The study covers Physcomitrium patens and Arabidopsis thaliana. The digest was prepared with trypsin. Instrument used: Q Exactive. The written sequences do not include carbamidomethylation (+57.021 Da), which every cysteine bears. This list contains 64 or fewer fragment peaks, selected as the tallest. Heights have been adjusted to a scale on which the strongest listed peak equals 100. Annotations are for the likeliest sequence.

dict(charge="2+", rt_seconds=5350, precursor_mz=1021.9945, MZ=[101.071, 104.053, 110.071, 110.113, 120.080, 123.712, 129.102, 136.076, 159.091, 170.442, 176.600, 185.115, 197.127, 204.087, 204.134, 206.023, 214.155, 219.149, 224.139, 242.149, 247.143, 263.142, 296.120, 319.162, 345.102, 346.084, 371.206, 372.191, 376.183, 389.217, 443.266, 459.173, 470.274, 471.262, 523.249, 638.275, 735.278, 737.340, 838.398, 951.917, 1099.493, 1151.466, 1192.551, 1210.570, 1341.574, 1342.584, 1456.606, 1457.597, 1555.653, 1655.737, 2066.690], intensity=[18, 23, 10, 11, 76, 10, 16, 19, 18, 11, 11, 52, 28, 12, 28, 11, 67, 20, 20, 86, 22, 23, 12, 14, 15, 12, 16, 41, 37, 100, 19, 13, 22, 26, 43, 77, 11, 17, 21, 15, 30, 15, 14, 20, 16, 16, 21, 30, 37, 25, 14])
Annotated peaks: 204.134 (y2 +GK) | 319.162 (y3 +D) | 376.183 (y4 +G) | 523.249 (y5 +F) | 638.275 (y6 +D) | 737.340 (y7 +V) | 838.398 (y8 +T) | 1099.493 (y10 +FN) | 1456.606 (y13 +DNQ) | 242.149 (b2 +QL) | 389.217 (b3 +F) | 129.102 (y1-H2O) | 224.139 (b2-H2O) | 371.206 (b3-H2O) | 372.191 (b3-NH3) | 470.274 (b4-H2O) | 471.262 (b4-NH3) | 101.071 (a1) | 214.155 (a2) | 219.149 (int FV-CO) | 247.143 (int FV) | 120.080 (immonium F)
Proposed peptides:
  QLFVVDNQFNTVDFGDGK (near certain)
Modifications: none | Monoisotopic mass: 2041.9745 Da | Matched intensity: 61% | Bond coverage: 11 of 17 | Residues whose order the peaks leave open: Q1-L2, D6-Q8, F9-N10, G17-K18